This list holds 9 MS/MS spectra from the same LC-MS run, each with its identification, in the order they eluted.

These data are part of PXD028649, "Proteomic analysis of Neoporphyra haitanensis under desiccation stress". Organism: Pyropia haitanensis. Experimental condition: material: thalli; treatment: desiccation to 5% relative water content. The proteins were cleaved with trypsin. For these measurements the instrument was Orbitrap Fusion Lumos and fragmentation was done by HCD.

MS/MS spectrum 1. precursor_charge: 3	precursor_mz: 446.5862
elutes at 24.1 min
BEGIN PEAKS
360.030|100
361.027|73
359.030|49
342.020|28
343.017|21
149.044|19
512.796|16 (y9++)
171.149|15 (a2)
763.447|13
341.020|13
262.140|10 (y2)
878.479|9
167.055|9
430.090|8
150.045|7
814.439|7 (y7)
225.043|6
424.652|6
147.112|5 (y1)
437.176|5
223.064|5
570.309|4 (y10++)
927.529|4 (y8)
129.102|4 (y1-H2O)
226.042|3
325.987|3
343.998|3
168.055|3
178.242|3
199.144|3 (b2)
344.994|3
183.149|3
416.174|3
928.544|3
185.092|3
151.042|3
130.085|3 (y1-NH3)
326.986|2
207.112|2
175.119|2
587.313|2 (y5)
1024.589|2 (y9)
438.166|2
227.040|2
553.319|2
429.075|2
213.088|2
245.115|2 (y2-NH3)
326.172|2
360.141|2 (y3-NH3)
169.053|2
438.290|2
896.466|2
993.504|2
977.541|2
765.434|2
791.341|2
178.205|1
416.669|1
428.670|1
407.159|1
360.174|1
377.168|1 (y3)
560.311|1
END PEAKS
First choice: VVDPLARPIDDK
Confidence: 90%

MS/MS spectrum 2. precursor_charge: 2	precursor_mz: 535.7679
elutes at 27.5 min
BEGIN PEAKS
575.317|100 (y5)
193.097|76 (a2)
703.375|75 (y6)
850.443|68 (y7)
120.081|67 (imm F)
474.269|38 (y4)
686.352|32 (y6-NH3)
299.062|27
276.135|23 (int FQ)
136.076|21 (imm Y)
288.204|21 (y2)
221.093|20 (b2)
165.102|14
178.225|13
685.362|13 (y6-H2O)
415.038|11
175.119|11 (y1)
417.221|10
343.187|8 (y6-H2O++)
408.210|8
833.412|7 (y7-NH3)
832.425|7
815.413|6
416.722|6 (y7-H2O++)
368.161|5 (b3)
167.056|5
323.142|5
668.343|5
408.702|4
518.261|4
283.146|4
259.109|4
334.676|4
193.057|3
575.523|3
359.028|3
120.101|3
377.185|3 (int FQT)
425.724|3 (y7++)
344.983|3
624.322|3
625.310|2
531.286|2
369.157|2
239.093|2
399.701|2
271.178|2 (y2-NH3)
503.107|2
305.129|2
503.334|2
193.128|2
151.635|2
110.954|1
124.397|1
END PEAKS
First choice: GYFQTGELR
Confidence: 99%

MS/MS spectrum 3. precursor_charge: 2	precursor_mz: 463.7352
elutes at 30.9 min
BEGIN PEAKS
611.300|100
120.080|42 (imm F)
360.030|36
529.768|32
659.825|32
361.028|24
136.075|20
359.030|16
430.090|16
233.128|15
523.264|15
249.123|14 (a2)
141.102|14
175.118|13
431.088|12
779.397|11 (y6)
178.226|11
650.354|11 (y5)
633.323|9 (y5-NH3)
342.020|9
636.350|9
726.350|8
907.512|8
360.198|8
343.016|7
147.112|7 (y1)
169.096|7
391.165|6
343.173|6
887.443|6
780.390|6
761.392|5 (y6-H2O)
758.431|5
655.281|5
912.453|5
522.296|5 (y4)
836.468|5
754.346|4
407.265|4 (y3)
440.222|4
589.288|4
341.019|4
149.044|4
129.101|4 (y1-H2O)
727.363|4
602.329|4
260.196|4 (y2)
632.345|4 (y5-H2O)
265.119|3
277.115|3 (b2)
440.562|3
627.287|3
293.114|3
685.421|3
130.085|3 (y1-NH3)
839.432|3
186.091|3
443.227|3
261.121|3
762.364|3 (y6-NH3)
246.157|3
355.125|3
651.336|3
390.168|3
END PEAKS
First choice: FEQDFLK
Confidence: 99%

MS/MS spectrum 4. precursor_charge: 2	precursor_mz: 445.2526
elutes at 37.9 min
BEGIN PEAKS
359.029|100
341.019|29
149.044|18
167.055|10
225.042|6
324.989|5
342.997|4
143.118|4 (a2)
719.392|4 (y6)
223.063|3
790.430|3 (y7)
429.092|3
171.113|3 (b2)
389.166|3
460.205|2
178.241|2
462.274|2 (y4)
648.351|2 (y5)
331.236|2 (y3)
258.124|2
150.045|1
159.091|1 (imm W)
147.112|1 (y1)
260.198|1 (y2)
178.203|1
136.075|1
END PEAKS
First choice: VAAWMALK
Confidence: 90%

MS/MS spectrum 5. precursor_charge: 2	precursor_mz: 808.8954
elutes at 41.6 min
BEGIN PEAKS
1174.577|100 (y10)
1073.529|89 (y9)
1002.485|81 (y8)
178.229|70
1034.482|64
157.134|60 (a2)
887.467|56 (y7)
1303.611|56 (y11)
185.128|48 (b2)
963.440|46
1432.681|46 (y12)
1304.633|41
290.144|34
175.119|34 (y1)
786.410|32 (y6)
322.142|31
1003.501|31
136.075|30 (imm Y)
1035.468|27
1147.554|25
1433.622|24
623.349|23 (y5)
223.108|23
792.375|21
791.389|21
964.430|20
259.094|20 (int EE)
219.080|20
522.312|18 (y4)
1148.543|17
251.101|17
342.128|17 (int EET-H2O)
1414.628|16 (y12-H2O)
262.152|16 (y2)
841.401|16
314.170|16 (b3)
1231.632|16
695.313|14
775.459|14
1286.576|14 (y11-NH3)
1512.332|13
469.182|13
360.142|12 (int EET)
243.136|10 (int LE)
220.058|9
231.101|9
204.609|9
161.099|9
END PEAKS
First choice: ALEETADTYTFLSR
Confidence: 99%

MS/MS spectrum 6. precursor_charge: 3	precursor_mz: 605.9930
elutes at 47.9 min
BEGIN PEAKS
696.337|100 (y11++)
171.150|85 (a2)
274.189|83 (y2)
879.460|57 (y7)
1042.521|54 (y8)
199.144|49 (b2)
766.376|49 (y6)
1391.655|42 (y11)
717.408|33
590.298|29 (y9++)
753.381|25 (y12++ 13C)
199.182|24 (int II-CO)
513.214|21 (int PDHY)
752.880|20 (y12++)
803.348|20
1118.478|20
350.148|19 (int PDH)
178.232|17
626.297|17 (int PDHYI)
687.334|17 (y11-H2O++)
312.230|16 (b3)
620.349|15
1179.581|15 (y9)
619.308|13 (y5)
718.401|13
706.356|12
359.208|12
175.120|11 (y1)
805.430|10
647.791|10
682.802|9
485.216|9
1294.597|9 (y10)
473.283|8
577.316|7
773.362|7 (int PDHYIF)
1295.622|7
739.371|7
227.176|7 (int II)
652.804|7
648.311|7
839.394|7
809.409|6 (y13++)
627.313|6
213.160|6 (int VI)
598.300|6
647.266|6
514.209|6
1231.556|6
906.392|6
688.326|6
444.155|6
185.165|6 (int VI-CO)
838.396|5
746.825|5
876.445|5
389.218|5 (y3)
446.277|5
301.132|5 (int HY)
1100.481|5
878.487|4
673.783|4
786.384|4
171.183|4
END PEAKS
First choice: VVIIPDHYIFTEDVR
Confidence: 99%
Apparently also in the isolation window: SHAVDWAATAVEMGTLR (3+, m/z 605.63): y4 446.28; y5 577.32; y6 706.36; y7 805.43

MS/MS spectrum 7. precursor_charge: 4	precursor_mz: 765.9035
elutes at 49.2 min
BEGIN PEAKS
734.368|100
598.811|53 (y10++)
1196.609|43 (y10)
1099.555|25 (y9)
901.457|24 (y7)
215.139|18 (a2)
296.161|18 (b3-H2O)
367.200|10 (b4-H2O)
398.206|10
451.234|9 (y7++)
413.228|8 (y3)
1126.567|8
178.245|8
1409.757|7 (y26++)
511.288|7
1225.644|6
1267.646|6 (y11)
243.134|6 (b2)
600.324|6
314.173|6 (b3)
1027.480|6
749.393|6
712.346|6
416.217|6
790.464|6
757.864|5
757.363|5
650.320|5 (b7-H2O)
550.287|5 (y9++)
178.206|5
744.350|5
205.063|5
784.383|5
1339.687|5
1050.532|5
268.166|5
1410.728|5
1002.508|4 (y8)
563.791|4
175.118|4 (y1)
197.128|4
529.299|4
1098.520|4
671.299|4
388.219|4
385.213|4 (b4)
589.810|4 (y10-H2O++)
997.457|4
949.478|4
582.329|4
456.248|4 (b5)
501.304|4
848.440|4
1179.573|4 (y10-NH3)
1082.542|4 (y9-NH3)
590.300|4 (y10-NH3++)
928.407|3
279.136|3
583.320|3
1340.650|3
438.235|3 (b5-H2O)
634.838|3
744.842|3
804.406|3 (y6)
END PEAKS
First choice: ELAAAPDLETDKVEVVLAPPTPYLDHTR
Confidence: 90%

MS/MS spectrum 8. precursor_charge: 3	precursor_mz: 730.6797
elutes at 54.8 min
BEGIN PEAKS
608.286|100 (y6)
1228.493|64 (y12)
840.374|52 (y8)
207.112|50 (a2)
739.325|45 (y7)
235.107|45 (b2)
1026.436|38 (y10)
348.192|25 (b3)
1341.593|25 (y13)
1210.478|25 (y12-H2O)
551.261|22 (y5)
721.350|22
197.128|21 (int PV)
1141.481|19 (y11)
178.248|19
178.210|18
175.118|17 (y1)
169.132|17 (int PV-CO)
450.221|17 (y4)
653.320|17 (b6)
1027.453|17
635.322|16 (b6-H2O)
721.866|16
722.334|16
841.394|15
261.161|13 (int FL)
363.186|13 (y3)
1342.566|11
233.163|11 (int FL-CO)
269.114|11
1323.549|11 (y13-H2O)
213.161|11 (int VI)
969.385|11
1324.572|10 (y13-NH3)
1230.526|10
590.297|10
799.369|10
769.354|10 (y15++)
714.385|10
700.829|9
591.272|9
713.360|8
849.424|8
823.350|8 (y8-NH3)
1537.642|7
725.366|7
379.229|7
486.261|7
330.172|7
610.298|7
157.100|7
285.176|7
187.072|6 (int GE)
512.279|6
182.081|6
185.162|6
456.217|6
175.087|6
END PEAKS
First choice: SFLFGTPVISDGETMGTSGMR
Confidence: 99%

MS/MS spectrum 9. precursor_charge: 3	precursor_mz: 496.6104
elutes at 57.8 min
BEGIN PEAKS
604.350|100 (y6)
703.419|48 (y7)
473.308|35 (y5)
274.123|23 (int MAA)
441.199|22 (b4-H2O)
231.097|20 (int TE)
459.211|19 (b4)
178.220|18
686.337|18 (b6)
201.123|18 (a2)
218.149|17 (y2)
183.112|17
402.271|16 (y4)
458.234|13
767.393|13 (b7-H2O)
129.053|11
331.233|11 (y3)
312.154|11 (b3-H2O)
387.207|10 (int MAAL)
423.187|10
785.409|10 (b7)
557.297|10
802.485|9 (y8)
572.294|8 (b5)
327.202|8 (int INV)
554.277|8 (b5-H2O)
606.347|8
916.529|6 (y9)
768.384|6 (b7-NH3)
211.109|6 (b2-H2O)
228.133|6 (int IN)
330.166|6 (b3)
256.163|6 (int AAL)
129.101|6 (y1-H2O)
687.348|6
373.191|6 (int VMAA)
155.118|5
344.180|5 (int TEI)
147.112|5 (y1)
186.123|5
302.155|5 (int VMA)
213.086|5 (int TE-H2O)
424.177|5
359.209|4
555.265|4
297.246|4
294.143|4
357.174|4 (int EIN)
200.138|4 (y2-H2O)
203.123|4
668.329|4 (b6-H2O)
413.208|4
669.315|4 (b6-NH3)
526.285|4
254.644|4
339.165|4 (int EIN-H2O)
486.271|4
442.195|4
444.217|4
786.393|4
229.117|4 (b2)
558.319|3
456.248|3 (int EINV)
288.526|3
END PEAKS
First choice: EVTEINVVMAALAK
Confidence: 99%